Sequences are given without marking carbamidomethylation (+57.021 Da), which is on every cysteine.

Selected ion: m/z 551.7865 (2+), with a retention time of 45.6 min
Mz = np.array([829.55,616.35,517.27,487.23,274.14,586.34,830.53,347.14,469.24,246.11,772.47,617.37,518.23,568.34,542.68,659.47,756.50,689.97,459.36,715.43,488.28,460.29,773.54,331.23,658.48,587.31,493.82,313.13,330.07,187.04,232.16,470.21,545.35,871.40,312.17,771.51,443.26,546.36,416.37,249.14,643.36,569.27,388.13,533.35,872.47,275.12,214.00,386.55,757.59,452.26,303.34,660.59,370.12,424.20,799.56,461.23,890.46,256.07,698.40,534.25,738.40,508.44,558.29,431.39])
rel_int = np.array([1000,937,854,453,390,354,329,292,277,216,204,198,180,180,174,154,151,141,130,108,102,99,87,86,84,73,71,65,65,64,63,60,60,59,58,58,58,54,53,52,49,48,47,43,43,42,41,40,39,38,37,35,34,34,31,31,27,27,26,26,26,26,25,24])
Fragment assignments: 232.16 y2, 246.11 a2, 256.07 b2-H2O, 274.14 b2, 313.13 b3-H2O, 331.23 b3, 347.14 y3, 370.12 b4-H2O, 388.13 b4, 443.26 y4-NH3, 460.29 y4, 461.23 y4 isotope, 469.24 b5-H2O, 470.21 b5-H2O isotope, 487.23 b5, 488.28 b5 isotope, 517.27 y5, 518.23 y5 isotope, 542.68 prec-H2O++, 558.29 a6, 568.34 b6-H2O, 569.27 b6-H2O isotope, 586.34 b6, 587.31 b6 isotope, 616.35 y6, 617.37 y6 isotope, 643.36 b7, 698.40 y7-NH3, 715.43 y7, 738.40 b8-H2O, 756.50 b8, 757.59 b8 isotope, 772.47 y8, 773.54 y8 isotope, 829.55 y9, 830.53 y9 isotope, 871.40 b9, 872.47 b9 isotope
Ranked matches: {"SWGGVVGIDGR": "99%"}
Modifications: none | Elemental formula: C48H75N15O15 | Mass error: +1.6 ppm | Share of listed intensity explained: 83% | Backbone bonds with an ion: 8 of 10 | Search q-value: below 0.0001

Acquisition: Sampled organism(s): Cutibacterium granulosum DSM 20700. Proteins were proteolysed with trypsin. MS2 spectra: CID, acquired on Orbitrap Fusion Lumos. Fragment tolerance: 0.5 m/z.